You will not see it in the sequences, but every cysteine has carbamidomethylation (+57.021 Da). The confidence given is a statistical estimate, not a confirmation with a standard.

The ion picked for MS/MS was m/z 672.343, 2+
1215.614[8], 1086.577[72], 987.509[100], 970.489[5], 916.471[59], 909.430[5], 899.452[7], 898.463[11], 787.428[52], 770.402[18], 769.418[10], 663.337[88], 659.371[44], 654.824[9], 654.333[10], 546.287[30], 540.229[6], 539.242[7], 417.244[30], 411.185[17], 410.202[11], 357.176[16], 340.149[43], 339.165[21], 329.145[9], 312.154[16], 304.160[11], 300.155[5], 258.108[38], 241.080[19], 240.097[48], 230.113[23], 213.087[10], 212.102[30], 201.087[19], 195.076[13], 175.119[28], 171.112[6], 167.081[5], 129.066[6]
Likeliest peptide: QEVAEQLELER (99%)
Bond coverage: 10 of 10
Taxon: Homo sapiens
Stretches of unproven order: none
Matched peaks: y1 175.119, y2 304.160, y3 417.244, y4 546.287, y5 659.371, y6 787.428, y7 916.471, y8 987.509, y9 1086.577, y10 1215.614, b2 258.108, b3 357.176, y6-H2O 769.418, y6-NH3 770.402, y7-H2O 898.463, y7-NH3 899.452, y8-NH3 970.489, b2-H2O 240.097, b2-NH3 241.080, b3-H2O 339.165, b3-NH3 340.149, b4-H2O 410.202, b4-NH3 411.185, b5-H2O 539.242, b5-NH3 540.229, b8-H2O 909.430, a2 230.113, p-H2O(2+) 663.337, internal VA 171.112, internal AE 201.087, internal EVA 300.155, internal AEQ 329.145

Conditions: The sample derives from Homo sapiens. Which fragmentation method? HCD.